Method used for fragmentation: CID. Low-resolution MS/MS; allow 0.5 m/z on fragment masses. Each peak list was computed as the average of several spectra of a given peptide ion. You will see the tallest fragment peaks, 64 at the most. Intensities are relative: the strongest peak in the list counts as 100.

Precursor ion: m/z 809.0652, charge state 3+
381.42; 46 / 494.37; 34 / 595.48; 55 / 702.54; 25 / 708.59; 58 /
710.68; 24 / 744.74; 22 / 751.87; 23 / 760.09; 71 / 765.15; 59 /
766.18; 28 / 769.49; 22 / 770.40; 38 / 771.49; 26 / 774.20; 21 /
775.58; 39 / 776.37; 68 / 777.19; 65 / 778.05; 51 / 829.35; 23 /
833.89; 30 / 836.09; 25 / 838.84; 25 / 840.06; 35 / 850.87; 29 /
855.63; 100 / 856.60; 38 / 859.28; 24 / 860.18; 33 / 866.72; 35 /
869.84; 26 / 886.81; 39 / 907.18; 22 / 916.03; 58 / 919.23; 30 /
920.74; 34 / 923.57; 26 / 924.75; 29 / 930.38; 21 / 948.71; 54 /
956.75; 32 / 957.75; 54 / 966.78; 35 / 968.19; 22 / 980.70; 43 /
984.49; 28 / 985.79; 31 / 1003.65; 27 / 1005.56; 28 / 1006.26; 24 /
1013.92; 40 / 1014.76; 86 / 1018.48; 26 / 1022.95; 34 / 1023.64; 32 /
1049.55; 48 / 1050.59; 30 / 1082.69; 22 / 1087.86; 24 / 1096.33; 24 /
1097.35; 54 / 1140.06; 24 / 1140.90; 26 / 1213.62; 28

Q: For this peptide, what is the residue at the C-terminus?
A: Lysine, written K.

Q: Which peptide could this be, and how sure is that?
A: {"KLVEGEEYTYDNEFLTIFSK": "confident"}

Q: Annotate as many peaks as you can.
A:
381.42: y3+
494.37: y4+
595.48: y5+
708.59: y6+
855.63: y7+
856.60: y7+ iso1
907.18: b15-H2O++
916.03: b15++
948.71: b8+
966.78: b16++
984.49: y8+
1022.95: b17++
1049.55: b9+
1050.59: b9+ iso1
1087.86: b18-H2O++
1140.06: b19++ or y19-H2O++
1213.62: y10+